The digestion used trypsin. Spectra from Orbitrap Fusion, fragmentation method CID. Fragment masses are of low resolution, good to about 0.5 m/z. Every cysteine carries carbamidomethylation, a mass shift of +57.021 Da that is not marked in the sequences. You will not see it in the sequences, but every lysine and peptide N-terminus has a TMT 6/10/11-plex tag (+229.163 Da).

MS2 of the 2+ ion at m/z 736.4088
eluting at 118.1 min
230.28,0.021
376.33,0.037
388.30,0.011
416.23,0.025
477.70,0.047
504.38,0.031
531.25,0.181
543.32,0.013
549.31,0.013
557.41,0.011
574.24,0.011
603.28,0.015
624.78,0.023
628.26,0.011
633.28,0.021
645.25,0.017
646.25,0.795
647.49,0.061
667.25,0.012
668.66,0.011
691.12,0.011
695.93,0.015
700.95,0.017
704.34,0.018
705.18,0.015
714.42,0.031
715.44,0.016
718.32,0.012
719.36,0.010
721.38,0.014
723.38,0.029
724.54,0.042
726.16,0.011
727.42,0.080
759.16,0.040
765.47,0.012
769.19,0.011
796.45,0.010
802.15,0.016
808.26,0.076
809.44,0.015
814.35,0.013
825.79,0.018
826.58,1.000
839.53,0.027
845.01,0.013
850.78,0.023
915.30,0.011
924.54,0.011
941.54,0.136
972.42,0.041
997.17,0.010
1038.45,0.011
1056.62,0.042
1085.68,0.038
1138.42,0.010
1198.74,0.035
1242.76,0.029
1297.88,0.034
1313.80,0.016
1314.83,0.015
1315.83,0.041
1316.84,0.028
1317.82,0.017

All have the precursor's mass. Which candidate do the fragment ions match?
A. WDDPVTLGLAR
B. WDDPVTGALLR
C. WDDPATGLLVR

Answer: C
Matched b and y fragment ions: 7 for A, 7 for B and 13 for C.

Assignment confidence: firm, 99%
Marked peaks: 826.58 = y8; 941.54 = y9 +D; 1056.62 = y10 +D; 416.23 = b1 +W; 531.25 = b2 +D; 646.25 = b3 +D; 972.42 = b7; 1085.68 = b8 +L; 1198.74 = b9 +L; 1297.88 = b10 +V; 727.42 = precursor-H2O++